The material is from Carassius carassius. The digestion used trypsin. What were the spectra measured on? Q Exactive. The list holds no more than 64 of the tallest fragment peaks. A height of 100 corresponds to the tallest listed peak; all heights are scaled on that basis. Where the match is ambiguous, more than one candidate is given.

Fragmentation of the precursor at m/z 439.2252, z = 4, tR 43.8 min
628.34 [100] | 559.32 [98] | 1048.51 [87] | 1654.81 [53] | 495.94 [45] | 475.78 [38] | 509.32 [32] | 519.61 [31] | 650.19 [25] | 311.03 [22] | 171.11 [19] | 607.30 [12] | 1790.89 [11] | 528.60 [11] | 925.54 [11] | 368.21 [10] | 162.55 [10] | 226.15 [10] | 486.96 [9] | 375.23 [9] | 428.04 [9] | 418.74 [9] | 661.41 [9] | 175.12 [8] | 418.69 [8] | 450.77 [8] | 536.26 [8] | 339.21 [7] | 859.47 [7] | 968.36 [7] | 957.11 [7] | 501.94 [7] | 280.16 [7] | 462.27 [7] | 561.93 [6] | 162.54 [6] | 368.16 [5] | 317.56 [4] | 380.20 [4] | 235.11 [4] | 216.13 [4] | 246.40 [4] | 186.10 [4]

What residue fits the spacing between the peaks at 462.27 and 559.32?
Taking the difference yields 97.05, in agreement with proline (P), residue mass 97.05.

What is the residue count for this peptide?
It has 15 residues.

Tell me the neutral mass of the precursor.
Evaluating 4 × (m/z − 1.00728) gives 1752.872 Da.

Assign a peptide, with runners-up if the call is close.
  VAVVRT(+79.97)PPKS(+79.97)PSSLR	99%

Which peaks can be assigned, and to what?
175.12 [y(1)], 375.23 [y(3)], 462.27 [y(4)], 559.32 [y(5)], 280.16 [y(5)(2+)], 1048.51 [y(9)], 528.60 [y(13)(3+)], 1654.81 [y(14)], 171.11 [b(2)], 628.34 [y(6)-H3PO4], 475.78 [y(9)-H3PO4(2+)], 226.15 [internal PK], 536.26 [internal VVRT(+79.97)]

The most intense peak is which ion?
That peak, m/z 628.34, is y(6)-H3PO4: the last 6 residues (SPSSLR), charge 1+ after loss of phosphoric acid.

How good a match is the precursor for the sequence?
The expected m/z is 439.2245, making the error +1.6 ppm.

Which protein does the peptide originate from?
Microtubule-associated protein tau-like isoform X1 (LOC113048151, A0A6P6K088, Carassius auratus), residues 529 to 543.

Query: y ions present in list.
y1, y3, y4, y5, y9, y13 and y14.